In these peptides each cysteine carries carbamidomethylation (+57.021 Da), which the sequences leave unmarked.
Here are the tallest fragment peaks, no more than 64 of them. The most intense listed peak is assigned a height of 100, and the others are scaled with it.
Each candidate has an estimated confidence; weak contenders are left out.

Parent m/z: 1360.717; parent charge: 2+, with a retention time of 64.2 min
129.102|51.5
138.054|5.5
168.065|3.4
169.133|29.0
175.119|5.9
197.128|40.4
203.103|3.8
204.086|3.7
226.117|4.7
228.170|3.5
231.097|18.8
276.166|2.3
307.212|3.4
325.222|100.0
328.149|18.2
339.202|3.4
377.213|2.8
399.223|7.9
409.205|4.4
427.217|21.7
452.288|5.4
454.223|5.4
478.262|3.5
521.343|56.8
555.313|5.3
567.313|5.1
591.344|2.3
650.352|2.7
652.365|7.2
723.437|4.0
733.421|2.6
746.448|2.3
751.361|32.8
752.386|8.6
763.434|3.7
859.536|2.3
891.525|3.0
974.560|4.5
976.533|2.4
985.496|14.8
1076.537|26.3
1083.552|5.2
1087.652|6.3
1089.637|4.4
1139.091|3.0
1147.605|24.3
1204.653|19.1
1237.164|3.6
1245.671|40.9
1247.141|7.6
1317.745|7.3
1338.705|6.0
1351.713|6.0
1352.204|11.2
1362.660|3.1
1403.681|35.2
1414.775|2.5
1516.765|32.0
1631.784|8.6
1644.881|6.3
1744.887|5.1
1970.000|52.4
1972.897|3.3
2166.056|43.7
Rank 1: TEPVKPVPQLDLPTEPLDCLTTTR (secure)
Modified residues: only the fixed ones | Formula: C119H198N30O40S | Share of listed intensity explained: 75% | Protein: Stabilizer of axonemal microtubules 1 (SAXO1, Q8IYX7) | Species: Homo sapiens | Precursor neutral mass: 2719.419 Da | Residues the ladder does not order: T1-E2, P8-Q9, P13-E15, P16-C19
Peak identities:
129.102|51.5 = none
138.054|5.5 = none
168.065|3.4 = none
169.133|29.0 = internal PV-CO
175.119|5.9 = y1
197.128|40.4 = internal PV
203.103|3.8 = a2
204.086|3.7 = none
226.117|4.7 = internal PQ
228.170|3.5 = internal VK
231.097|18.8 = b2
276.166|2.3 = y2
307.212|3.4 = none
325.222|100.0 = internal PVK
328.149|18.2 = b3
339.202|3.4 = internal PQL
377.213|2.8 = y3
399.223|7.9 = a4
409.205|4.4 = b4-H2O
427.217|21.7 = b4
452.288|5.4 = none
454.223|5.4 = none
478.262|3.5 = y4
521.343|56.8 = internal PVKPV
555.313|5.3 = b5
567.313|5.1 = internal PQLDL
591.344|2.3 = y5
650.352|2.7 = internal PVPQLD
652.365|7.2 = b6
723.437|4.0 = none
733.421|2.6 = b7-H2O
746.448|2.3 = none
751.361|32.8 = none
752.386|8.6 = none
763.434|3.7 = none
859.536|2.3 = none
891.525|3.0 = none
974.560|4.5 = none
976.533|2.4 = none
985.496|14.8 = y17²⁺
1076.537|26.3 = y9
1083.552|5.2 = y19²⁺
1087.652|6.3 = none
1089.637|4.4 = b10
1139.091|3.0 = y20-NH3²⁺
1147.605|24.3 = y20²⁺
1204.653|19.1 = b11
1237.164|3.6 = none
1245.671|40.9 = y22²⁺
1247.141|7.6 = none
1317.745|7.3 = b12
1338.705|6.0 = none
1351.713|6.0 = prec-H2O²⁺
1352.204|11.2 = prec-NH3²⁺
1362.660|3.1 = none
1403.681|35.2 = y12
1414.775|2.5 = none
1516.765|32.0 = y13
1631.784|8.6 = y14
1644.881|6.3 = b15
1744.887|5.1 = y15
1970.000|52.4 = y17
1972.897|3.3 = none
2166.056|43.7 = none

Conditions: The sample originates from Homo sapiens. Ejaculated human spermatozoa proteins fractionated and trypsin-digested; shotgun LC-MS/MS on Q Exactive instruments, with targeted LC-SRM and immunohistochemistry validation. The sample: material: ejaculated spermatozoa. Enzymatic digestion was performed using trypsin. Fragmented by HCD.